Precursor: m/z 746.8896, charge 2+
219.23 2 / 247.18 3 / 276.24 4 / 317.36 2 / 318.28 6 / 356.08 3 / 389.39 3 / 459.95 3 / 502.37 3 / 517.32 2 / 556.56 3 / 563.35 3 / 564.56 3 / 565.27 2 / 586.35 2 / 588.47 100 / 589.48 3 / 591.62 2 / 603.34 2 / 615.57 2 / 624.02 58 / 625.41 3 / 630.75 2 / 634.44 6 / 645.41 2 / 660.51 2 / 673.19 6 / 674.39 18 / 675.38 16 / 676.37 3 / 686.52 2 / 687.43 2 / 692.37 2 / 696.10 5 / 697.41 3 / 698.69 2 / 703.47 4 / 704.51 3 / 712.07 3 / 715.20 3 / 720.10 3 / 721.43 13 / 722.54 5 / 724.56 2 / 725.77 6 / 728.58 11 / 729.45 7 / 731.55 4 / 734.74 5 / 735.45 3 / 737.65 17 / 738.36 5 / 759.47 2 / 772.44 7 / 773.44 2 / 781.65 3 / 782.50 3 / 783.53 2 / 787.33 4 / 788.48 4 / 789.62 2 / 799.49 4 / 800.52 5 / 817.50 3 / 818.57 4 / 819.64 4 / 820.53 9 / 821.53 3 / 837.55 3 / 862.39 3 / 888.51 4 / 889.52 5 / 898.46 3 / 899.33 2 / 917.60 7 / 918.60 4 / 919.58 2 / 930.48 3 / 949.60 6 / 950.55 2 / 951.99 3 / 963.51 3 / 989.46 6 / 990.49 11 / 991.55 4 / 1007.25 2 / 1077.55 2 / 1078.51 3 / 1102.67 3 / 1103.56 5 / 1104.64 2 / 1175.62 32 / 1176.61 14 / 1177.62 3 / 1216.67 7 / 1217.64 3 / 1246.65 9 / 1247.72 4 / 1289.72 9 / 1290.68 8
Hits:
1) VFAPEEVSAM[Oxidation]VLGK - high
Elemental formula: C67H109N15O21S; Calculated monoisotopic mass: 1491.7643 Da; Precursor mass error: +0.2 ppm; Explained intensity: 52%; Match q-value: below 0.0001; Residues the ladder does not order: V1-F2, G13-K14
Annotated peaks:
- a2, 219.23
- b2, 247.18
- y3, 317.36
- b3, 318.28
- y5, 563.35
- y11^2, 588.47
- y12^2, 624.02
- y6, 634.44
- a6, 645.41
- y7-18, 703.47
- y7, 721.43
- y7 isotope, 722.54
- prec-18^2, 737.65
- b7, 772.44
- b7 isotope, 773.44
- y8, 820.53
- y8 isotope, 821.53
- b9, 930.48
- y9, 949.60
- y9 isotope, 950.55
- b10, 1077.55
- y10, 1078.51
- y11, 1175.62
- y12, 1246.65
- y12 isotope, 1247.72
- b12, 1289.72
- b12 isotope, 1290.68

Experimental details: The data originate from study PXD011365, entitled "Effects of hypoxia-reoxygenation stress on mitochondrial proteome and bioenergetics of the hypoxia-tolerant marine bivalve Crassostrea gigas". In terms of species, the sample is from Magallana gigas. The study asks how hypoxia-reoxygenation stress changes mitochondrial function and the mitochondrial proteome and phosphoproteome of the hypoxia-tolerant Pacific oyster. Gill mitochondria from oysters exposed to normoxia (control), 24 h hypoxia, or hypoxia followed by 1 h reoxygenation were analysed. Total mitochondrial proteome (n=3 per condition) and phosphoprotein-enriched fractions (n=5 per condition) were measured. Protease used: trypsin. The fragment scans are low resolution (about ±0.5 m/z).